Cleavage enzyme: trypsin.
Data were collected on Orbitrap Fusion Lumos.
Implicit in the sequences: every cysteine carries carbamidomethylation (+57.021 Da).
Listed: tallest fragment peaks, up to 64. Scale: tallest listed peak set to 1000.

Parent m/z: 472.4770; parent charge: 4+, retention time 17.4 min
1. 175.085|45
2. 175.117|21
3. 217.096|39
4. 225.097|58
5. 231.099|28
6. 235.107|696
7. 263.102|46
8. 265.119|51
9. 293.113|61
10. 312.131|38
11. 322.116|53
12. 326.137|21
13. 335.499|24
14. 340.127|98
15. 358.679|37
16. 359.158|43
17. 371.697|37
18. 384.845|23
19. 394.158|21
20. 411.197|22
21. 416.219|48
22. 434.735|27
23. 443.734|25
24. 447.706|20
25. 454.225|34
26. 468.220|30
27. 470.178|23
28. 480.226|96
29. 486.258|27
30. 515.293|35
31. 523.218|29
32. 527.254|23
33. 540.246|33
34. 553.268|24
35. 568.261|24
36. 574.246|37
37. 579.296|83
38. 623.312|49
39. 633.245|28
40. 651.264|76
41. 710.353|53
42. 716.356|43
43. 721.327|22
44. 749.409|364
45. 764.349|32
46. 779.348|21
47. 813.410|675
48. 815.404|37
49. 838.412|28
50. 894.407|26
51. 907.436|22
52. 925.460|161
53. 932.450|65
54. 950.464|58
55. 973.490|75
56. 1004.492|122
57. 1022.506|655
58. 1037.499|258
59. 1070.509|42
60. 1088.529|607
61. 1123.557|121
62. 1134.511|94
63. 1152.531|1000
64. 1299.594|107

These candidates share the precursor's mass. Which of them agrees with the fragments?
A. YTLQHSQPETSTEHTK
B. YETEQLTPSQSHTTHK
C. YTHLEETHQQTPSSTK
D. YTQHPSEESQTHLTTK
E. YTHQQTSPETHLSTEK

Option B: YETEQLTPSQSHTTHK.

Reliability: 99%
Peaks accounted for: 265.119 [a2+] | 293.113 [b2+] | 359.158 [int. TEQ] | 394.158 [b3+] | 411.197 [y7-NH3++] | 454.225 [y8-H2O++] | 468.220 [p-NH3++++] | 486.258 [y4+] | 553.268 [y10-H2O++] | 633.245 [b5-H2O+] | 651.264 [b5+] | 710.353 [y6+] | 764.349 [b6+] | 838.412 [y7+] | 907.436 [y8-H2O+] | 925.460 [y8+] | 1004.492 [y9-H2O+] | 1022.506 [y9+] | 1123.557 [y10+]
Probably co-isolated: DFNSHPHVSAM(ox)R, 3+, precursor 471.88. Ions: 263.102 [b2+] | 480.226 [y4+] | 579.296 [y5+] | 716.356 [y6+] | 813.410 [y7+] | 950.464 [y8+] | 1037.499 [y9+]